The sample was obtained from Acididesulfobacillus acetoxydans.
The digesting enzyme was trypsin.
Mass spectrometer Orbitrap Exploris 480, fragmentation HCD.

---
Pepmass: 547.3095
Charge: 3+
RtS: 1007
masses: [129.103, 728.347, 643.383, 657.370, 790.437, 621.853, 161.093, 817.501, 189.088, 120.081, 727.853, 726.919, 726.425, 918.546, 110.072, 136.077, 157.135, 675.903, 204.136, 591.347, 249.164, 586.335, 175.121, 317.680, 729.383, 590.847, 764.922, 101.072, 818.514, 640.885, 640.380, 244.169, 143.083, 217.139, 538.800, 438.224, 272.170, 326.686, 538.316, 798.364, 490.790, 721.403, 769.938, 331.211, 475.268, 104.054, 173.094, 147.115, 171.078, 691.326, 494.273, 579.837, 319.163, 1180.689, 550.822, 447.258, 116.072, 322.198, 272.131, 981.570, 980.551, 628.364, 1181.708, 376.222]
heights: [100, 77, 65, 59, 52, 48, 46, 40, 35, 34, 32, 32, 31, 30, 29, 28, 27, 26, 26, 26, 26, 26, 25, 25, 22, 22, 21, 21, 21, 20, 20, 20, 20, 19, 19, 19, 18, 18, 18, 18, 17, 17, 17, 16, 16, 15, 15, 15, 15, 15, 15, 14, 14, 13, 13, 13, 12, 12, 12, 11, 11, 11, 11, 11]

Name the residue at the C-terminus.
K, lysine.

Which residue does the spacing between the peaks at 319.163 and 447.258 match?
The gap equals 128.095 and corresponds to lysine (K), which has a residue mass of 128.095.

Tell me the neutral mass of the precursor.
It is 1638.907 Da, since (m/z − 1.00728) × 3 gives that value.

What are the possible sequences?
- TSTAVYVKFPVKDGK (very strong, 99%)

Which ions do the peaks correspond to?
- imm F, 120.081
- y1-H2O, 129.103
- imm Y, 136.077
- y1, 147.115
- a2, 161.093
- b2-H2O, 171.078
- b2, 189.088
- y2, 204.136
- b3-H2O, 272.131
- y3, 319.163
- y6++, 322.198
- y4, 447.258
- b10-H2O++, 538.800
- y10++, 590.847
- y10++ 13C, 591.347
- y11++, 640.380
- y11++ 13C, 640.885
- y6, 643.383
- y12++, 675.903
- y13++, 726.425
- y14++, 769.938
- y7, 790.437
- y8, 918.546
- y10, 1180.689

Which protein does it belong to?
Isoleucine--tRNA ligase (ileS, A0A8S0W560), residues 205 to 219.

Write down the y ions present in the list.
y1, y2, y3, y4, y6, y7, y8, y10, y11, y12, y13 and y14.

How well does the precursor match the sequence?
The expected m/z is 547.3066, making the error +5.2 ppm.